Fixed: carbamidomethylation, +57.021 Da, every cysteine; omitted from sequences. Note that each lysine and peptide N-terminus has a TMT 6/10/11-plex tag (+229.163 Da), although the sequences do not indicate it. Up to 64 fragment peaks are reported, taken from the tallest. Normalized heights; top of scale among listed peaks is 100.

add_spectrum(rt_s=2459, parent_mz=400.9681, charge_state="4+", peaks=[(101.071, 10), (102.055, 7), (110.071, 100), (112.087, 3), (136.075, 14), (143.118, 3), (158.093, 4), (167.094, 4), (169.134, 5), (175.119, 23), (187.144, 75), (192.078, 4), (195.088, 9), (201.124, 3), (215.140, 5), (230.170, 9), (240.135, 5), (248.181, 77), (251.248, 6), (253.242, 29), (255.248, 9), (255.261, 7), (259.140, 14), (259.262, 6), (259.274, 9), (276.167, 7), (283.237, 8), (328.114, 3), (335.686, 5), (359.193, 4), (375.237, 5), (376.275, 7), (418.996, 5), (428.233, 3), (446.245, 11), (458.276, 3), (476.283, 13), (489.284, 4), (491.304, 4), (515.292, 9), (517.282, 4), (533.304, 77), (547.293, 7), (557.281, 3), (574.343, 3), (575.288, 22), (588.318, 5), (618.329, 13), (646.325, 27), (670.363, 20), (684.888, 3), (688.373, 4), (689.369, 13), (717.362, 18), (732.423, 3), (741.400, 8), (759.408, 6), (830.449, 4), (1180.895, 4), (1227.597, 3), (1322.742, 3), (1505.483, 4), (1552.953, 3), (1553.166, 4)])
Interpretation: TIESEAAHGTVTR
Assignment confidence: near certain, 99%
Runners-up: -
Formula: C64[13C]4H114N19[15N]O24
Theoretical neutral mass: 1599.8419 Da
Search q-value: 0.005
Marked peaks: 102.06 -> imm. E, 110.07 -> imm. H, 112.09 -> imm. R-NH3, 158.09 -> y1-NH3, 175.12 -> y1, 230.17 -> intact tag, 259.14 -> y2-NH3, 276.17 -> y2, 335.69 -> y6(2+), 359.19 -> int. GTVT, 375.24 -> y3, 458.28 -> y4-H2O, 476.28 -> y4, 515.29 -> y5-H2O, 533.30 -> y5, 670.36 -> y6, 741.40 -> y7

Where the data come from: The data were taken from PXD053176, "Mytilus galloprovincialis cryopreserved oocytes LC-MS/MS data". This sample is of Mytilus galloprovincialis origin. Digested with trypsin. Data were collected on LTQ Orbitrap Elite.